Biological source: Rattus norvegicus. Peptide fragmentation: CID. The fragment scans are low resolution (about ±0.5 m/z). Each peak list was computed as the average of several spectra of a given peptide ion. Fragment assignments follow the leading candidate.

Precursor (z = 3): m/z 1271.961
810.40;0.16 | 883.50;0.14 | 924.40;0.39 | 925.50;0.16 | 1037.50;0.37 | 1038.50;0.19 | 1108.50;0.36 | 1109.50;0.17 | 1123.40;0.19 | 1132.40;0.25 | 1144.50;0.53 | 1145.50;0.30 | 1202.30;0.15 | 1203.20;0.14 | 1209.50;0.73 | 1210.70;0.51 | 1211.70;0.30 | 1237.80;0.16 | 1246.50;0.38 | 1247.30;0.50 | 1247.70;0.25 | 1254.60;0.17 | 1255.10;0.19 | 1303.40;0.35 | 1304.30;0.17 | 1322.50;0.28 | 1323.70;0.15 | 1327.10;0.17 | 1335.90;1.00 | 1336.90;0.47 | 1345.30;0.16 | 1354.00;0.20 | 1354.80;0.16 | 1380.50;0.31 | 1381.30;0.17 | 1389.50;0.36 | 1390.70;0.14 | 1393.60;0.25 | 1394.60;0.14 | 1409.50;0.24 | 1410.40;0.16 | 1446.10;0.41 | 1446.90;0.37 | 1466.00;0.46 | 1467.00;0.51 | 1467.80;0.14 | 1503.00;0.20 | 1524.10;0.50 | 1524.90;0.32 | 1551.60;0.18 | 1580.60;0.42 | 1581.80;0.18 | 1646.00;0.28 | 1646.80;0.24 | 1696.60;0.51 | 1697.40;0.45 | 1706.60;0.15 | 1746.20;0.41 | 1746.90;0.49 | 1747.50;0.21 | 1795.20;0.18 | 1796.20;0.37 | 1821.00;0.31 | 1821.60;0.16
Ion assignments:
m/z 810.40: y7
m/z 883.50: b8
m/z 924.40: y8
m/z 925.50: y8 iso1
m/z 1037.50: y9
m/z 1038.50: y9 iso1
m/z 1108.50: y10
m/z 1109.50: y10 iso1
m/z 1132.40: b20^2+
m/z 1144.50: b10
m/z 1145.50: b10 iso1
m/z 1202.30: b22-18^2+
m/z 1209.50: y11
m/z 1210.70: y11 iso1
m/z 1237.80: b23-18^2+
m/z 1246.50: b23^2+
m/z 1303.40: b24^2+
m/z 1322.50: y12
m/z 1323.70: y12 iso1
m/z 1335.90: y25^2+
m/z 1354.00: b25^2+
m/z 1389.50: b26^2+
m/z 1393.60: y13
m/z 1394.60: y13 iso1
m/z 1409.50: y26^2+
m/z 1446.10: b27^2+
m/z 1466.00: y27^2+
m/z 1503.00: b28^2+
m/z 1524.10: y28^2+
m/z 1580.60: y29^2+
m/z 1646.00: y30^2+
m/z 1696.60: y31^2+
m/z 1746.20: y32^2+
m/z 1795.20: y33^2+
Suggested sequence: SHVVTMLDNFPTNLHPMSQLSAAITALNSESNFAR (secure)
Modifications: none
Molecular formula: C165H261N47O53S2
Calculated mass: 3812.8614 Da
Share of listed intensity explained: 59%
Cleavages seen: 17 of 34
From protein: Citrate synthase, mitochondrial (Cs, Q8VHF5)